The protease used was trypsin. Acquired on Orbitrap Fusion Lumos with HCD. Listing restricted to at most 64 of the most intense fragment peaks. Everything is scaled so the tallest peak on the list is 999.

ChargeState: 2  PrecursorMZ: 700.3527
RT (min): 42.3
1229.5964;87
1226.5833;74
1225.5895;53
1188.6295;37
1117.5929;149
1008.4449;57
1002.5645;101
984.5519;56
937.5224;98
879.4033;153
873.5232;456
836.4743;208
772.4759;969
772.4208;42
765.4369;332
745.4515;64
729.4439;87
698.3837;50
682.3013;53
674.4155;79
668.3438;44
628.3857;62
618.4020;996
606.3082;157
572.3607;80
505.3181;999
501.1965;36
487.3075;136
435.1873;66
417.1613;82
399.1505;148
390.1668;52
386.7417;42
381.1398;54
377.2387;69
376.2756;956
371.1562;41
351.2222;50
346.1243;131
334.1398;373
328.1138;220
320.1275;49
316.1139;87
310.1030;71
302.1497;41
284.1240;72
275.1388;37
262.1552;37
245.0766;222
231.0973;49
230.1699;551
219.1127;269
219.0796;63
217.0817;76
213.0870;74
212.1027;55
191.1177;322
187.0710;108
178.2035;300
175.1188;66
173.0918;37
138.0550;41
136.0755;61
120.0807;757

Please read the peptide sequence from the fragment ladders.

Converting the precursor at m/z 700.3527 (2+) to neutral mass gives 1398.691 Da.

y ladder (C-terminus first), start = water + proton (19.018):
y1 376.2756: +357.2578 = K(+229.16)
y2 505.3181: +129.0425 = E
y3 618.4020: +113.0839 = L/I
y4 765.4369: +147.0349 = M(+15.99)
y5 836.4743: +71.0374 = A
y6 937.5224: +101.0481 = T
Difference between MH+ and the last y ion: 462.18 = residues left unassigned

b series, read from the N-terminus, starting from a proton (1.007):
b2 219.1127: +218.1054 = a gap (could be A + F, in either order)
b3 334.1398: +115.0271 = D

Joining the ladders at b 334.1398 and y 937.5224: 129.04 = E

Together the steps give <218.1054>DETAM(+15.99)LEK(+229.16), with each open stretch written as its mass. Leu and Ile weigh the same, so both are written L.

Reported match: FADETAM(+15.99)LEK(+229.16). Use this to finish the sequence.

218.1054 = FA (calculated 218.106)
The whole peptide comes to 1398.690 Da, against 1398.691 measured.

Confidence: high, 99%
Assigned peaks:
376.28	y1
505.32	y2
618.40	y3
765.44	y4
836.47	y5
937.52	y6
219.11	b2
334.14	b3
487.31	y2-H2O
772.48	y5-CH4SO
873.52	y6-CH4SO
1002.56	y7-CH4SO
1117.59	y8-CH4SO
1188.63	y9-CH4SO
191.12	a2
173.09	internal-TA
187.07	internal-AD
213.09	internal-ET-H2O
217.08	internal-DE-CO
219.08	internal-AM(+15.99)
231.10	internal-ET
245.08	internal-DE
316.11	internal-ADE
320.13	internal-TAM(+15.99)
328.11	internal-DET-H2O
346.12	internal-DET
390.17	internal-M(+15.99)LE
417.16	internal-ADET
120.08	immonium F
230.17	intact tag